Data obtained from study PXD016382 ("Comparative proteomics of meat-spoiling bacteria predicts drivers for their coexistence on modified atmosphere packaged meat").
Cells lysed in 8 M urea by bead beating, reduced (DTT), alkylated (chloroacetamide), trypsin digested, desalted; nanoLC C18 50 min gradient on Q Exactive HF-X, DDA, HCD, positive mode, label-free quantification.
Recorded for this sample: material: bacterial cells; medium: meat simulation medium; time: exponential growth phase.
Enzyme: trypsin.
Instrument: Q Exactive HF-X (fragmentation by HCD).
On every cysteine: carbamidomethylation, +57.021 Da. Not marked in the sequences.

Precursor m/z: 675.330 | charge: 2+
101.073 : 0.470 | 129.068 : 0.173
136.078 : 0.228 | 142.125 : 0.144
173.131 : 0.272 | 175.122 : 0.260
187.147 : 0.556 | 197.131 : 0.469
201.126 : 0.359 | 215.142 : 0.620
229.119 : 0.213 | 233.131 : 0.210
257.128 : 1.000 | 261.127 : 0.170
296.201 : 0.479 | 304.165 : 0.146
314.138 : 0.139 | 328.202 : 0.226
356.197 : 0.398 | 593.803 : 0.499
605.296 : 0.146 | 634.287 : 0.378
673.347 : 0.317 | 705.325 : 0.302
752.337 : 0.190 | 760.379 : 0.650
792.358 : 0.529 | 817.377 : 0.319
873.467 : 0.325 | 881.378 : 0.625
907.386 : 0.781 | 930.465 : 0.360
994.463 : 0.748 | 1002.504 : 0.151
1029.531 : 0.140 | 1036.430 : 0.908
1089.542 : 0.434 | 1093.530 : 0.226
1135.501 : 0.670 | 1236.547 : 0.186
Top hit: AGQVIEM[Oxidation]TEAER
Confidence: near certain
Also possible: none found
PTMs: oxidation on M7
Bonds covered: 8 of 11
Source protein: P-type Ca(2+) transporter (RAK27_10050, A0AAW9K9P9)
Position in protein: 458-469
Measured neutral mass: 1348.645 Da
Order not fixed by the main ion series: A1-G2, T8-A10
What each peak is: 175.122 (y1); 304.165 (y2); 605.296 (y5); 752.337 (y6); 881.378 (y7); 994.463 (y8); 1093.530 (y9); 129.068 (b2); 257.128 (b3); 356.197 (b4); 817.377 (y7-CH4SO); 930.465 (y8-CH4SO); 1029.531 (y9-CH4SO); 101.073 (a2); 328.202 (a4)
Probable second peptide in the scan: ITVEDSASENER (2+, m/z 675.32): 215.142 (b2); 634.287 (y5); 705.325 (y6); 792.358 (y7); 907.386 (y8); 1036.430 (y9); 1135.501 (y10); 1236.547 (y11)